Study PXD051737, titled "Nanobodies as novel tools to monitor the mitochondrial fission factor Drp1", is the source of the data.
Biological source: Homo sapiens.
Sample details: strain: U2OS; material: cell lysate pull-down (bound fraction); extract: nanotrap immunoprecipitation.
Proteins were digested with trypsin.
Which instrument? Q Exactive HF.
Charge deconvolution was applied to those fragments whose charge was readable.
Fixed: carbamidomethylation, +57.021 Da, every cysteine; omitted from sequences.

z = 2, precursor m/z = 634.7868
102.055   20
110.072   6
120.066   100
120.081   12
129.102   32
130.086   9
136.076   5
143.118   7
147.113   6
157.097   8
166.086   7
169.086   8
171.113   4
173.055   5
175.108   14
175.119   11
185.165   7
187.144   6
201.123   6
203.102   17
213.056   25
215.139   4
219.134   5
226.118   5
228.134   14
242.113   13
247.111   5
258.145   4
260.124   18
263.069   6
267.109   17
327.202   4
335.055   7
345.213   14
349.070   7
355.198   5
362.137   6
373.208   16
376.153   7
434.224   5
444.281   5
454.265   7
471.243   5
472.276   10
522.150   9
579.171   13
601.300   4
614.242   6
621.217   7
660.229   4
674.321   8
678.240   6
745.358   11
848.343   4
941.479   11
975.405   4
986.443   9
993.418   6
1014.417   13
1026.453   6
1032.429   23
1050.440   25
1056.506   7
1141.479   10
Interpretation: TTGIVM[Oxidation]DSGDGVT (prob. 0.99)
Mods: oxidation on M6; Calculated monoisotopic mass: 1267.5602 Da; Backbone bonds with an ion: 7 of 12; Precursor neutral mass: 1267.559 Da; Peptide ends: one end was not made by the enzyme
Peak annotations:
102.055,y1-H2O
120.066,y1
129.102,internal-GV-CO
143.118,internal-GI-CO
157.097,internal-GV
171.113,internal-GI
173.055,internal-GD
175.108,a2
201.123,y2-H2O
203.102,b2
219.134,y2
242.113,b3-H2O
247.111,internal-VM[Oxidation]
258.145,y3-H2O
260.124,b3
263.069,internal-M[Oxidation]D
345.213,a4
355.198,b4-H2O
362.137,internal-VM[Oxidation]D
373.208,b4
444.281,a5
454.265,b5-H2O
472.276,b5
601.300,b6-H2O
975.405,b10-H2O
986.443,b11-CH4SO
993.418,b10
1032.429,b11-H2O
1050.440,b11